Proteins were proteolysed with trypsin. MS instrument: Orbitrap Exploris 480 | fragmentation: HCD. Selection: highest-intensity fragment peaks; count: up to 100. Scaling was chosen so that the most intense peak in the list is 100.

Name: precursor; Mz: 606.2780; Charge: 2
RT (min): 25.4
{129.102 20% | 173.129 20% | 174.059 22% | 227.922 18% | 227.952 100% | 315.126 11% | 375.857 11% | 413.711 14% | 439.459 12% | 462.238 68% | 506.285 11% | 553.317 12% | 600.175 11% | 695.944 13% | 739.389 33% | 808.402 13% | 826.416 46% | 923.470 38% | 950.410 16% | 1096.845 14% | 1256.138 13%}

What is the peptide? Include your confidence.
[+42.0106]-MDPSGEQLHR [99%]

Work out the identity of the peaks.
{"553.317": "y_4", "739.389": "y_6", "826.416": "y_7", "413.711": "y_7++", "923.470": "y_8", "462.238": "y_8++", "174.059": "b_1", "808.402": "y_7-H2O"}